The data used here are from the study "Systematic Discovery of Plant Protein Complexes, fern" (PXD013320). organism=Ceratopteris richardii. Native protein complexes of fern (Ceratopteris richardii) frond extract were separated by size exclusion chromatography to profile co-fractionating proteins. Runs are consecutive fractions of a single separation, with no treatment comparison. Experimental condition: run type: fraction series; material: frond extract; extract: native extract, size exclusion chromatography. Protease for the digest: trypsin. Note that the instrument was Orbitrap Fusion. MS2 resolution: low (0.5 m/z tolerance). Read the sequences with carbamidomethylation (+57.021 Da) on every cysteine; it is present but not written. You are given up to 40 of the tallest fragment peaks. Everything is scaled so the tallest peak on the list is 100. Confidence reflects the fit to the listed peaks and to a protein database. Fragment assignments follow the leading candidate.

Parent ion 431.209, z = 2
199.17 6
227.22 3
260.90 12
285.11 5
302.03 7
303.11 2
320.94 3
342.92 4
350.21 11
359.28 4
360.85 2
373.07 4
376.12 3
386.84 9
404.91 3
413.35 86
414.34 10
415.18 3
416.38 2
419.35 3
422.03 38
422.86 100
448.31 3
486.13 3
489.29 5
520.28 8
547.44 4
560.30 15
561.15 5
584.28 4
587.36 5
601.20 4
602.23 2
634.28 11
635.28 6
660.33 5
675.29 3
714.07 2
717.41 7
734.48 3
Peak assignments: 260.90 (y(2) +NK); 376.12 (y(3) +D); 489.29 (y(4) +I); 560.30 (y(5) +A); 675.29 (y(6) +D); 302.03 (b(2) +WD); 373.07 (b(3) +A); 486.13 (b(4) +I); 601.20 (b(5) +D); 422.03 (p-H2O++); 561.15 (y(5) isotope); 602.23 (b(5) isotope)
Possible sequences:
- WDAIDNK	0.99
PTMs: none
Theoretical neutral mass: 860.4028 Da
Matched intensity: 24%
From protein: Cyanobacterial aminoacyl-tRNA synthetase CAAD domain-containing protein (KP509_08G028200, A0A8T2U4G1)
Taxon: Ceratopteris richardii
Residues whose order the peaks leave open: N6-K7